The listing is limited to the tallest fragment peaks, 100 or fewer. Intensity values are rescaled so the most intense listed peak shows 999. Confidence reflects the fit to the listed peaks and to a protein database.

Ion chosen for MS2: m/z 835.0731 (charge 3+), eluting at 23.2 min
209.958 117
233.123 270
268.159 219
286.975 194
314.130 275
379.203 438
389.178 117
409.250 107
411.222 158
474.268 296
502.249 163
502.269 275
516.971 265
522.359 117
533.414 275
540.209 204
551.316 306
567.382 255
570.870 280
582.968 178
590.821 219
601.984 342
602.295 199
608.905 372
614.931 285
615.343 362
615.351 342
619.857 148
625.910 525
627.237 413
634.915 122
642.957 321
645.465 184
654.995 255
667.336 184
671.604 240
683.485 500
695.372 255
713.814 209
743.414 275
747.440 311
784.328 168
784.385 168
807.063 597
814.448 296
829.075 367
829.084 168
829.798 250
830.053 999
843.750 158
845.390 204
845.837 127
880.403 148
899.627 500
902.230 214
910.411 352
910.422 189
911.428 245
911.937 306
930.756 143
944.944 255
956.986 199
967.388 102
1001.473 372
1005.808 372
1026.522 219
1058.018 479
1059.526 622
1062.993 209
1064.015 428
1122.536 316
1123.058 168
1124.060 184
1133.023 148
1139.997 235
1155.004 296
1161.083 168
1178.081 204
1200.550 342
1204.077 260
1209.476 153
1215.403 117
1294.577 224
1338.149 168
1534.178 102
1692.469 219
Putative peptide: PYQLIAQDNEPEKPVADSETKM (probable, 90%)
PTMs: none; Formula: C108H171N27O39S; Calculated monoisotopic mass: 2502.1948 Da; Mass error: +1.1 ppm; Matched intensity: 15%; Cleavages seen: 6 of 21; Organism: Mus musculus; Precursor neutral mass: 2502.197 Da
Assignments: 379.203 y3, 389.178 b3, 502.269 b4, 615.351 b5, 814.448 b7, 829.075 p-H2O+++, 845.390 y15++, 880.403 y8, 944.944 y17++, 1001.473 y18++, 1058.018 y19++, 1062.993 b19++

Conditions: The biological material was derived from Mus musculus. Experimental condition: material: cerebellum; extract: endogenous peptide extract. Take into account that no protease digestion was applied to these peptides. The instrument in this experiment was timsTOF HT.